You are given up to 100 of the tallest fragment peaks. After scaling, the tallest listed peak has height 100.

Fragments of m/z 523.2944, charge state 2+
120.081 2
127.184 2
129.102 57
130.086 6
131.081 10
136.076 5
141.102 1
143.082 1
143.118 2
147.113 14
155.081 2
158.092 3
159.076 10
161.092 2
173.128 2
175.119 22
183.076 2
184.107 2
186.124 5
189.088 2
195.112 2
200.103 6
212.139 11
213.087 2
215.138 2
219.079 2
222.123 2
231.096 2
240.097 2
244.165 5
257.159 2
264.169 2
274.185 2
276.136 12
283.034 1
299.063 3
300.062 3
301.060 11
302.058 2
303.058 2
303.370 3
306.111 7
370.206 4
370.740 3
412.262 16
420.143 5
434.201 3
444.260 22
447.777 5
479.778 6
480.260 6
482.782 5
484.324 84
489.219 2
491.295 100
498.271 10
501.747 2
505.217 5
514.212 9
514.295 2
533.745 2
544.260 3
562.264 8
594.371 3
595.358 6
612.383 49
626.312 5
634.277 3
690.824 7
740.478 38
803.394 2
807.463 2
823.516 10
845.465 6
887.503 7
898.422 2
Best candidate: SAM(ox)KQPLVR, 0.50 / SAM(ox)KQPIVR, 0.50
Neutral mass: 1044.574 Da
Peak labels for the first candidate: 131.081 is a2, 158.092 is y1-NH3, 159.076 is b2, 175.119 is y1, 219.079 is AM(ox) internal, 257.159 is y2-NH3, 274.185 is y2, 276.136 is M(ox)K internal, 306.111 is b3, 370.206 is b4-CH4SO, 370.740 is y6^2, 412.262 is y7-CH4SO^2, 434.201 is b4, 444.260 is y7^2, 447.777 is y8-CH4SO^2, 479.778 is y8^2, 484.324 is y4, 491.295 is parent-CH4SO^2, 562.264 is b5, 595.358 is y5-NH3, 612.383 is y5, 740.478 is y6, 823.516 is y7-CH4SO, 887.503 is y7

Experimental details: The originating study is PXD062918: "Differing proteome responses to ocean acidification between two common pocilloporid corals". This sample is of Stylophora pistillata origin. Recorded for this sample: material: whole body tissue; treatment: seawater pCO2 ~480 ppm (control); time: 62 days; medium: seawater at 28 C; method: Q Exactive HF, label-free. Protease for the digest: trypsin. Acquired with HCD fragmentation.